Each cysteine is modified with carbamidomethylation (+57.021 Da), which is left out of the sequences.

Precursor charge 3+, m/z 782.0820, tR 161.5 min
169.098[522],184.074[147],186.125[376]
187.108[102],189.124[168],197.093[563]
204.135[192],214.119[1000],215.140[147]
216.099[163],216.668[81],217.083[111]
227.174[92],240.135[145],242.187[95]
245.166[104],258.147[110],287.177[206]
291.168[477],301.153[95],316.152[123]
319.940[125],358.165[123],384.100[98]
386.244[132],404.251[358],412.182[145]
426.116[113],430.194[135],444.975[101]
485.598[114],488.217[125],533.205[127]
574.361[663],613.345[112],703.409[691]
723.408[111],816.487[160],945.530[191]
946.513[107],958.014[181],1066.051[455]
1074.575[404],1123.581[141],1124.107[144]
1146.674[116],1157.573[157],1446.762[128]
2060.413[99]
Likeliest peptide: VNSEDELLKEIEELEGLLSGK
Posterior probability: 0.99
Modifications: none
Formula: C101H170N24O39
Theoretical neutral mass: 2343.2057 Da
Precursor error: +7.9 ppm
Matched intensity: 67%
Backbone bonds with an ion: 12 of 20
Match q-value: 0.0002
Peak identities: a2 186.125, y2-17 187.108, b2-17 197.093, y2 204.135, b2 214.119, SE internal 217.083, KE-18 internal 240.135, LK internal 242.187, KE internal 258.147, y3 291.168, b3 301.153, DEL internal 358.165, y4-18 386.244, y4 404.251, b4-18 412.182, b4 430.194, y6 574.361, y7 703.409, y8 816.487, y9 945.530, y17(2+) 958.014, y19(2+) 1066.051, y10 1074.575, b10 1157.573

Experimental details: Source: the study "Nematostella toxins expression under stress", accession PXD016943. The sample under study is from Nematostella vectensis. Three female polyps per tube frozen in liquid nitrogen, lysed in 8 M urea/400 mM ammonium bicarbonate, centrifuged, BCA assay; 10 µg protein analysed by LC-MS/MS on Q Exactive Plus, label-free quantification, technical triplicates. Digest: trypsin. The experiment used HCD for fragmentation.